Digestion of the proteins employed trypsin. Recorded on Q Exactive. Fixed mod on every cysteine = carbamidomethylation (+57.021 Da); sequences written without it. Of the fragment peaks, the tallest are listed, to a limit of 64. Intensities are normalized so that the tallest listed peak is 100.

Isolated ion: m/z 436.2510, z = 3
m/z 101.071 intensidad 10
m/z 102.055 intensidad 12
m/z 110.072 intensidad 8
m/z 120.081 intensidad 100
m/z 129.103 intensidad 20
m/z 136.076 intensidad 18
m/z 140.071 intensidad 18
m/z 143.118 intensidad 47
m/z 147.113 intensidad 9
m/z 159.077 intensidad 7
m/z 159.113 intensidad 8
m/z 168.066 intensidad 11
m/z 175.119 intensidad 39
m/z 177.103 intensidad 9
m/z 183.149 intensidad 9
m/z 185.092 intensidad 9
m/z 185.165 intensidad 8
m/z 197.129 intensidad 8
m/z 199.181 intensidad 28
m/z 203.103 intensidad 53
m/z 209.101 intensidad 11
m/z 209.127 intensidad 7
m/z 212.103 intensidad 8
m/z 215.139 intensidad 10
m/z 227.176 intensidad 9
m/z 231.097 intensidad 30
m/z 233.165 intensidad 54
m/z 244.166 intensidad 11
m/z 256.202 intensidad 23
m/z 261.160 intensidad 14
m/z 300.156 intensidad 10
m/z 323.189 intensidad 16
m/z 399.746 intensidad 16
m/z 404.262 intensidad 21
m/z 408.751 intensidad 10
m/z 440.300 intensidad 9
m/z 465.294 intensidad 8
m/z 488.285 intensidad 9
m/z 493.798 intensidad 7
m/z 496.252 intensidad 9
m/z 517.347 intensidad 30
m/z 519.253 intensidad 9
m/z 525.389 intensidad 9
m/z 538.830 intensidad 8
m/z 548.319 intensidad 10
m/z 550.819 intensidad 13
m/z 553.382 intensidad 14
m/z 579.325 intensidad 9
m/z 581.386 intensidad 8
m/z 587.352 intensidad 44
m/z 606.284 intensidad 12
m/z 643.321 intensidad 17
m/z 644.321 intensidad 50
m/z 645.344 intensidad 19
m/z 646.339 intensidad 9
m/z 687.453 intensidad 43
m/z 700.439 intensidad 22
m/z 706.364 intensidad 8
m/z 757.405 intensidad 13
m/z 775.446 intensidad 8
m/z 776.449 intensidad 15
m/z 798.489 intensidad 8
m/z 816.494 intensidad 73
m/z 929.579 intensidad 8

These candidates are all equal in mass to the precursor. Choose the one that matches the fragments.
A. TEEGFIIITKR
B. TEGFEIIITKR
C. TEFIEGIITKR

Which one? C, TEFIEGIITKR.

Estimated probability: 99%
Peak labels: E immonium at 102.06; F immonium at 120.08; y(1) at 175.12; a(2) at 203.10; b(2) at 231.10; IEG internal at 300.16; y(7)-H2O²⁺ at 399.75; y(3) at 404.26; y(7)²⁺ at 408.75; y(8)²⁺ at 465.29; y(4) at 517.35; y(9)²⁺ at 538.83; y(6) at 687.45; y(7)-H2O at 798.49; y(7) at 816.49; y(8) at 929.58